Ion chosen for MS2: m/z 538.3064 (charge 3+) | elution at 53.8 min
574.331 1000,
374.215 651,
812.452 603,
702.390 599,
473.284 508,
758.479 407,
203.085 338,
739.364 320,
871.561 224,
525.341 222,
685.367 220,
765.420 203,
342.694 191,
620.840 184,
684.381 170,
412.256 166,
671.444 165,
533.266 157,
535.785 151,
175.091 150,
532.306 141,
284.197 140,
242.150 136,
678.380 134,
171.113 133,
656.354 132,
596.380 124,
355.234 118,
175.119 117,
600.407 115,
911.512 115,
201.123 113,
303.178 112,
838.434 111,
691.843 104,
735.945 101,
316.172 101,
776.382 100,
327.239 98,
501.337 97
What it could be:
- IGLAGLATDVQTVAQR (99%)
Calculated monoisotopic mass: 1611.8944 Da | Bonds covered: 13 of 15 | Source protein: Proteasome subunit beta type-3 (PSMB3, P49720) | Precursor neutral mass: 1611.897 Da
Ions assigned: b2 at 171.11 | y1 at 175.12 | int TV at 201.12 | int GLA at 242.15 | b3 at 284.20 | y2 at 303.18 | a4 at 327.24 | y6-H2O^2 at 342.69 | b4 at 355.23 | y3 at 374.22 | b5 at 412.26 | y4 at 473.28 | b6 at 525.34 | precursor-H2O^3 at 532.31 | y10-H2O^2 at 535.79 | y5 at 574.33 | b7 at 596.38 | y12-H2O^2 at 620.84 | y13-H2O^2 at 656.35 | y6-H2O at 684.38 | y6-NH3 at 685.37 | y6 at 702.39 | b9 at 812.45 | b10 at 911.51
Likely interfering peptide: MAISAVAGILK [z=2] - b2 at 203.09 | b3 at 316.17 | y5 at 501.34 | y6 at 600.41 | y7 at 671.44 | y8 at 758.48 | y9 at 871.56

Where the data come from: The sample was sourced from Homo sapiens. Spectra were acquired by HCD fragmentation.